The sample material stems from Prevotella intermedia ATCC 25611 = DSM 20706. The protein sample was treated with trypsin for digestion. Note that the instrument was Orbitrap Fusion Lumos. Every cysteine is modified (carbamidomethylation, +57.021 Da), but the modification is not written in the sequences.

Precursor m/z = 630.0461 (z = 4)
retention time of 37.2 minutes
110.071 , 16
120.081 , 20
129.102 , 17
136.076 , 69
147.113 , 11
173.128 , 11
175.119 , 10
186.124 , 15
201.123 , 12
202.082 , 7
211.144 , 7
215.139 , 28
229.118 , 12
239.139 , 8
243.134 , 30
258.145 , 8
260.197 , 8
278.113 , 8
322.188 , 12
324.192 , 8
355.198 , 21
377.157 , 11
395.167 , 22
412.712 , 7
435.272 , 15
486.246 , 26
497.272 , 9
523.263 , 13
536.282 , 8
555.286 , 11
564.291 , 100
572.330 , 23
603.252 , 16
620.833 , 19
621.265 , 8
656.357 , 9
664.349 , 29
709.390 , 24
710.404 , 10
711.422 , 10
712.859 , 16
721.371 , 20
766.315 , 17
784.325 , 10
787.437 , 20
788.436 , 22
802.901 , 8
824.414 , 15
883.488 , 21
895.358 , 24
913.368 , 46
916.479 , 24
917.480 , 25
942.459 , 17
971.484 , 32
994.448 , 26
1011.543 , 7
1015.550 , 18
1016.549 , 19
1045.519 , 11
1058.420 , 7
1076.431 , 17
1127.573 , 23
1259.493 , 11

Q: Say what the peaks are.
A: 564.291 y(9) 2+, 136.076 immonium Y, 913.368 b(7), 971.484 y(7), 664.349 y(11) 2+, 486.246 y(7) 2+, 709.390 y(5), 895.358 b(7)-H2O, 572.330 y(4), 1127.573 y(9), 395.167 b(3), 355.198 y(5) 2+, 721.371 y(12) 2+, 120.081 immonium F, 620.833 y(10) 2+, 766.315 b(6)-H2O, 1076.431 b(8), 712.859 y(12)-NH3 2+, 603.252 b(5)-H2O, 110.071 immonium H, 435.272 y(3), 824.414 y(6), 201.123 internal-SI, 322.188 y(2), 1259.493 b(10)-H2O, 555.286 y(9)-H2O 2+, 173.128 internal-SI-CO, 377.157 b(3)-H2O, 784.325 b(6), 175.119 y(1), 278.113 internal-YN, 621.265 b(5), 802.901 y(13) 2+, 258.145 internal-SIG, 412.712 y(6) 2+, 1058.420 b(8)-H2O, 202.082 internal-NS

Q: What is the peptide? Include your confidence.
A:
  EQHPEYEYNSIGVFDHHLFR (prob. 99%)